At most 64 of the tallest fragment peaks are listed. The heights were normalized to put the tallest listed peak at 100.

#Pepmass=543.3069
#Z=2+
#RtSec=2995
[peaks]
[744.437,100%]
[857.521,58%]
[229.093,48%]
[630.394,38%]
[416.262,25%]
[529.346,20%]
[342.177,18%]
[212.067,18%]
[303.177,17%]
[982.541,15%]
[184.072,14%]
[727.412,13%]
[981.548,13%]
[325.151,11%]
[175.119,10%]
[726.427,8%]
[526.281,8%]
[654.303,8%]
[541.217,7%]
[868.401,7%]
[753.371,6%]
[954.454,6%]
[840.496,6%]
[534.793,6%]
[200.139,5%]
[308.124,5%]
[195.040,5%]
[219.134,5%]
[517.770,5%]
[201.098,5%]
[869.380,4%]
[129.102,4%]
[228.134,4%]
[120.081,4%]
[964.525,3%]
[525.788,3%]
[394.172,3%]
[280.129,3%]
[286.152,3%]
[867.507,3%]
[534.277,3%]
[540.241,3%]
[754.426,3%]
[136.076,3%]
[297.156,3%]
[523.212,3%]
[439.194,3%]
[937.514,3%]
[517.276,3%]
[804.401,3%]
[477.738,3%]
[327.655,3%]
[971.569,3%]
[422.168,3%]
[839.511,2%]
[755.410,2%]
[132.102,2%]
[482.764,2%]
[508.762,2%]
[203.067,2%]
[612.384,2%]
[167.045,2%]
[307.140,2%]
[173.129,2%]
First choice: NNLNTLIQR
P(correct): 99%
Modified residues: none
Elemental formula: C45H80N16O15
Monoisotopic mass: 1084.5989 Da
Mass error: +0.3 ppm
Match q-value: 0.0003
From protein: HLA class II histocompatibility antigen, DP alpha 1 chain (HLA-DPA1, P20036)
Residues the ladder does not order: none
Peak identities: 175.12 [y1], 200.14 [internal NL-CO], 201.10 [a2], 212.07 [b2-NH3], 228.13 [internal NL], 229.09 [b2], 286.15 [y2-NH3], 303.18 [y2], 325.15 [b3-NH3], 342.18 [b3], 416.26 [y3], 439.19 [b4-NH3], 529.35 [y4], 534.79 [precursor-NH3++], 540.24 [b5-NH3], 612.38 [y5-H2O], 630.39 [y5], 726.43 [y6-H2O], 727.41 [y6-NH3], 744.44 [y6], 839.51 [y7-H2O], 840.50 [y7-NH3], 857.52 [y7], 971.57 [y8]

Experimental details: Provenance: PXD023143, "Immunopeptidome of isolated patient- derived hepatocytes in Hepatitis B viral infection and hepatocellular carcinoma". Origin (species): Homo sapiens. Sample details: extract: HLA-I bound peptides (immunoprecipitation). No protease digestion was performed before the peptides were measured. Run on Orbitrap Fusion Lumos, fragmented with HCD.